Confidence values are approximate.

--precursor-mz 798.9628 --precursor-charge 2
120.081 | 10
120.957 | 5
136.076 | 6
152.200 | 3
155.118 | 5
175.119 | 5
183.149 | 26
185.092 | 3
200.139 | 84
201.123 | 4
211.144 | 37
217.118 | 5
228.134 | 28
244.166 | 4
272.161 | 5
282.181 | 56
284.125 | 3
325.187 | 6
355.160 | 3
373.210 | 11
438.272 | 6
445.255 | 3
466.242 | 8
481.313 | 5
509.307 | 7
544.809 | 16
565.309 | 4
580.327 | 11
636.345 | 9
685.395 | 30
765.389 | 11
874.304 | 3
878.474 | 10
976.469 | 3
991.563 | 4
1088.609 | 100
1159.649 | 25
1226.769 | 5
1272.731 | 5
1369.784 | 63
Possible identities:
1. [Carbamidomethyl]-GLPLAPLLEAVGSFR (moderate)
Fragment annotation: {"120.081": "imm. F", "175.119": "y1", "183.149": "LP-CO internal", "200.139": "a2", "211.144": "LP internal", "228.134": "b2", "282.181": "PLA internal", "325.187": "b3", "438.272": "b4", "466.242": "y4", "481.313": "a5", "509.307": "b5", "544.809": "y10++", "565.309": "y5", "580.327": "y11++", "636.345": "y6", "685.395": "y13++", "765.389": "y7", "878.474": "y8", "991.563": "y9", "1088.609": "y10", "1159.649": "y11", "1272.731": "y12", "1369.784": "y13"}

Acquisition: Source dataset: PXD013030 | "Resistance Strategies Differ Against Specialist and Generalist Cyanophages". Recorded for this sample: organism: Synechococcus; treatment: cyanophage infection. Peptides were produced with trypsin as the protease. The instrument in this experiment was Q Exactive; ions were fragmented by HCD.